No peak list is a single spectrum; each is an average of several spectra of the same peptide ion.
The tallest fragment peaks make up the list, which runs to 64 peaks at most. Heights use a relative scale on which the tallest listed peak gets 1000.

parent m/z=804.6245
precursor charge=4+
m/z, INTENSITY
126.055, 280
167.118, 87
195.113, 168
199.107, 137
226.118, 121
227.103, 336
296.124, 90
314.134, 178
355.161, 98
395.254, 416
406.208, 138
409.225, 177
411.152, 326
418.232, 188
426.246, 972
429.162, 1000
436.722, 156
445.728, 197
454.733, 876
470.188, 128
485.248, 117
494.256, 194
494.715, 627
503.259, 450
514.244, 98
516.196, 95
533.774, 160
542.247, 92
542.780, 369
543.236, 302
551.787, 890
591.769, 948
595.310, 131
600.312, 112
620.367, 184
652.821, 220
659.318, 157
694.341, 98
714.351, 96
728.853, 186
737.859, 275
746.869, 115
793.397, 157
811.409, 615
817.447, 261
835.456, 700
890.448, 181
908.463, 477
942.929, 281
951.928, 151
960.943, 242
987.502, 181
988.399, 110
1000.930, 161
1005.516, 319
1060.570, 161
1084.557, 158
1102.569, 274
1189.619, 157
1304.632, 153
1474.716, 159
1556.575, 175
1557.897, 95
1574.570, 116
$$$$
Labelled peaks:
y4	426.246
y6 +SS	600.312
y7 +N	714.351
y8 +P	811.409
y8++	406.208
y9 +P	908.463
y9++	454.733
y10 +P	1005.516
y10++	503.259
y11 +P	1102.569
y11++	551.787
b2 +(+144.10)-IH	395.254
b4 +PQ	620.367
b6 +SQ	835.456
b6++	418.232
b8 +PQ	1060.570
b9 +E	1189.619
b9++	595.310
b10 +D	1304.632
b10++	652.821
b16++	1000.930
y4-NH3	409.225
y8-H2O	793.397
y9-H2O	890.448
y9-H2O++	445.728
y10-H2O	987.502
y10-H2O++	494.256
y11-H2O	1084.557
y11-H2O++	542.780
b6-H2O	817.447
b11-H2O++	694.341
b12-H3PO4	1474.716
b12-H3PO4++	737.859
b16-H3PO4++	951.928
internal-PP-CO	167.118
internal-PP	195.113
internal-PE-CO	199.107
internal-PQ	226.118
internal-PE	227.103
internal-PES-H2O	296.124
internal-PES	314.134
internal-PQE	355.161
internal-PESD	429.162
internal-PQED	470.188
internal-PESDI	542.247
Ranking:
1) (+144.10)-IHPQSQPQEDTS(+79.97)PESDIPPPPNSSPPGR (tentative)
2) (+144.10)-IHPQSQPQEDT(+79.97)SPESDIPPPPNSSPPGR (doubtful)
3) (+144.10)-IHPQSQPQEDTSPES(+79.97)DIPPPPNSSPPGR (doubtful)
Localization is not certain.

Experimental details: The sample derives from Mus musculus. Fragmentation technique: HCD.